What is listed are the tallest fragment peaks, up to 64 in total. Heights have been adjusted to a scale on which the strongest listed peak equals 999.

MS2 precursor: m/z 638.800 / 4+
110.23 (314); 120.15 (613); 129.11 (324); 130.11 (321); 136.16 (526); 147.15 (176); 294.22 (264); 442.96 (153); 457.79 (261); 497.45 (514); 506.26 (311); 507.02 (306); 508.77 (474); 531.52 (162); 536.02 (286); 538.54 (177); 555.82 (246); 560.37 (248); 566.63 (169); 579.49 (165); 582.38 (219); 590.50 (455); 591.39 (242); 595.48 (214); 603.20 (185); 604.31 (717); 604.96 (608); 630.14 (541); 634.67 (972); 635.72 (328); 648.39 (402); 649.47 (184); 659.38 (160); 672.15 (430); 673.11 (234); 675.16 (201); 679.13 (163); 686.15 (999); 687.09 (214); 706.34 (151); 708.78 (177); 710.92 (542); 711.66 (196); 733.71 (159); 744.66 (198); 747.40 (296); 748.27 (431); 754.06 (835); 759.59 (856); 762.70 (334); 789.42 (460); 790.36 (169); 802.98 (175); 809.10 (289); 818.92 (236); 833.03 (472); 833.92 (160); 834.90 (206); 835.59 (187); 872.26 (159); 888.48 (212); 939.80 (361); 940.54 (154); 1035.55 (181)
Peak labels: {"y1": 147.15, "y2": 294.22, "y5": 675.16, "y6": 789.42, "y7": 888.48, "y8": 1035.55, "y13(2+)": 834.90, "b6": 648.39, "b7": 747.40, "b8(2+)": 442.96, "b10(2+)": 536.02, "b11(2+)": 604.31, "b12(2+)": 686.15, "b12(3+)": 457.79, "b13(2+)": 759.59, "b14(2+)": 833.03, "b14(3+)": 555.82, "b16(2+)": 939.80, "b18(3+)": 710.92, "b19(3+)": 754.06, "b20(3+)": 802.98, "y1-H2O": 129.11, "b11-H2O(2+)": 595.48, "prec-H2O(4+)": 634.67, "immonium H": 110.23, "immonium F": 120.15, "immonium Y": 136.16, "b6 M+1": 649.47, "y6 M+1": 790.36}
ID: (-17.03)-QPRPGEVHGEHYFFVNHDEFK
Chance of being right: 99%
Chemical formula: C118H158N32O33
Share of listed intensity explained: 55%
Bond coverage: 13 of 20
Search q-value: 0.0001
Observed mass: 2551.171 Da
Stretches of unproven order: Q1-E6, G9-E10, H17-D18

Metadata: Proteins were digested with trypsin. The spectra come from Orbitrap Fusion, and fragmentation was by HCD. The fragment scans are low resolution (about ±0.5 m/z).